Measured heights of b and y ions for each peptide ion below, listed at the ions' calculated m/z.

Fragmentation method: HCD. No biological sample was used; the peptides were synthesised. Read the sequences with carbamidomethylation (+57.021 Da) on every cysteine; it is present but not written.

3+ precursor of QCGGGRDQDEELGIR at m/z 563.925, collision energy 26
175.119 [5] "y1"
229.658 [1] "y4^2+"
288.203 [2] "y2"
289.096 [5] "b2"
345.224 [20] "y3"
366.148 [3] "b7^2+"
458.309 [17] "y4"
587.351 [17] "y5"
615.807 [1] "y10^2+"
644.318 [9] "y11^2+"
672.829 [15] "y12^2+"
701.339 [100] "y13^2+"
716.394 [10] "y6"
781.355 [12] "y14^2+"
831.421 [6] "y7"

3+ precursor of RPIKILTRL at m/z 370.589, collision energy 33
132.102 [1] "y1"
195.129 [1] "y3^2+"
251.671 [1] "y4^2+"
254.161 [19] "b2"
288.203 [3] "y2"
304.716 [9] "b5^2+"
361.258 [1] "b6^2+"
367.245 [26] "b3"
389.251 [60] "y3"
477.329 [7] "y8^2+"
489.832 [1] "b8^2+"
495.340 [50] "b4"
502.335 [100] "y4"
608.424 [3] "b5"
615.419 [31] "y5"
743.514 [5] "y6"
856.598 [1] "y7"
953.651 [1] "y8"

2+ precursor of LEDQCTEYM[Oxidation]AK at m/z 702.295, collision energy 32
147.113 [17] "y1"
218.150 [23] "y2"
243.134 [58] "b2"
358.161 [7] "b3"
365.185 [29] "y3"
459.688 [8] "y7^2+"
486.219 [5] "b4"
523.718 [5] "y8^2+"
528.249 [36] "y4"
581.231 [6] "y9^2+"
645.753 [6] "y10^2+"
657.291 [30] "y5"
758.339 [45] "y6"
918.370 [100] "y7"
1046.428 [8] "y8"
1161.455 [51] "y9"
1290.498 [10] "y10"

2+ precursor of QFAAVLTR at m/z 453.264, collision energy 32
175.119 [16] "y1"
244.663 [2] "y4^2+"
276.134 [5] "b2"
276.167 [13] "y2"
280.182 [1] "y5^2+"
315.700 [1] "y6^2+"
347.171 [4] "b3"
389.251 [55] "y3"
418.208 [1] "b4"
488.319 [53] "y4"
559.356 [55] "y5"
630.393 [100] "y6"
777.462 [12] "y7"

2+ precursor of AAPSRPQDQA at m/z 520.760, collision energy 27
143.081 [10] "b2"
218.114 [5] "y2"
449.723 [100] "y8^2+"
476.236 [2] "b9^2+"
483.267 [4] "b5"
485.241 [3] "y9^2+"
558.252 [5] "y5"
708.379 [2] "b7"
714.353 [2] "y6"
801.385 [5] "y7"
823.406 [2] "b8"
898.438 [28] "y8"